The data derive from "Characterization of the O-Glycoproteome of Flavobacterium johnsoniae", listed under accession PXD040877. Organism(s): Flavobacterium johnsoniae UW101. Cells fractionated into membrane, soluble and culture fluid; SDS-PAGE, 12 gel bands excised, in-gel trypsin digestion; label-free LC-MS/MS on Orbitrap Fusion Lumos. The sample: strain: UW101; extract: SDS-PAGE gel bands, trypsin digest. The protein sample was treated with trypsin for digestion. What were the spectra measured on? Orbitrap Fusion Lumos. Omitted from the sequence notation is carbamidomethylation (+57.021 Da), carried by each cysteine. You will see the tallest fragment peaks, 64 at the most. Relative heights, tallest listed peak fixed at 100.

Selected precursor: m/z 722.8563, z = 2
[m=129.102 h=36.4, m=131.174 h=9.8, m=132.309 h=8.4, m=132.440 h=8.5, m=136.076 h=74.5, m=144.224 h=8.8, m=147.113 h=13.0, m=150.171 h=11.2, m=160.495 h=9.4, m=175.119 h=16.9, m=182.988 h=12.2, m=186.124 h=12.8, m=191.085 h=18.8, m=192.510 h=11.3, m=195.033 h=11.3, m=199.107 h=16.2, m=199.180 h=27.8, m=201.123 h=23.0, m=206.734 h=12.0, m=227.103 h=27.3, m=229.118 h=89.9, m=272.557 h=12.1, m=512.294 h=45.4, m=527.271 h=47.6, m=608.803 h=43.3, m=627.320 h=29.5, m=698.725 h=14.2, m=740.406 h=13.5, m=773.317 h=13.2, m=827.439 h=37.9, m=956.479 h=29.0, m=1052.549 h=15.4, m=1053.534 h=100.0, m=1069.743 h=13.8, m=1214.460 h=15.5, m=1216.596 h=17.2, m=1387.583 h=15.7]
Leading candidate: VEYPESLN[Deamidated]TVHR, 99%
Modifications: deamidation on N8
Elemental formula: C63H97N17O22
Theoretical neutral mass: 1443.6994 Da
Share of listed intensity explained: 66%
Observed mass: 1443.698 Da
Residues the ladder does not order: V1-E2, T9-H11
Assigned peaks: 175.119 [y(1)] | 512.294 [y(4)] | 627.320 [y(5)] | 740.406 [y(6)] | 827.439 [y(7)] | 956.479 [y(8)] | 1053.534 [y(9)] | 527.271 [y(9)++] | 1216.596 [y(10)] | 608.803 [y(10)++] | 229.118 [b(2)] | 201.123 [a(2)] | 199.107 [PE-CO internal] | 227.103 [PE internal] | 136.076 [imm Y]